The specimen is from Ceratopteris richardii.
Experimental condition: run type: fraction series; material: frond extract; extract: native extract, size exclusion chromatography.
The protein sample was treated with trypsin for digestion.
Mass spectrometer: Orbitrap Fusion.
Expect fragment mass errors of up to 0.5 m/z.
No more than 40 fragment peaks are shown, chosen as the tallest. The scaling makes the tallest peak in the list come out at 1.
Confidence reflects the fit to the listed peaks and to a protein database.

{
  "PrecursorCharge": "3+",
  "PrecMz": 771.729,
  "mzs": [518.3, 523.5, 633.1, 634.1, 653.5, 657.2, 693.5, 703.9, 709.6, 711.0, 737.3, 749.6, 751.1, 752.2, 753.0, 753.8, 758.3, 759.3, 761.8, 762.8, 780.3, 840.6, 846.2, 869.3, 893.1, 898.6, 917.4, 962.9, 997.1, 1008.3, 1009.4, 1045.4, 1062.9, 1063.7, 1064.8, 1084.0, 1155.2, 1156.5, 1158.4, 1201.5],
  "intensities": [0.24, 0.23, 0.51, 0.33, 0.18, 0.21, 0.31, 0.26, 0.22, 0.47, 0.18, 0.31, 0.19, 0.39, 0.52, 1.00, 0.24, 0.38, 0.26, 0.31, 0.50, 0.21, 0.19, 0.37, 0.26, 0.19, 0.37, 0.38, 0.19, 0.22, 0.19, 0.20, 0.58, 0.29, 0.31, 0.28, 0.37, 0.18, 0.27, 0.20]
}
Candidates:
  KPNQLISTYIFDLFDENQK (firm, 99%)
Monoisotopic mass: 2312.1689 Da
Share of listed intensity explained: 36%
From protein: Uncharacterized protein (KP509_32G025300, A0A8T2QU10)
Protein positions: 300-318
Precursor neutral mass: 2312.165 Da
Residues whose order the peaks leave open: K1-Y9, N17-K19
Fragment assignments:
518.3: y4+
523.5: b9++
633.1: y5+
653.5: b11++
711.0: b12++
780.3: y6+
840.6: b14++
893.1: y7+
898.6: b15++
962.9: b16++
1008.3: y8+
1045.4: b9+
1084.0: b18++ or y18-H2O++
1155.2: y9+
1158.4: b10+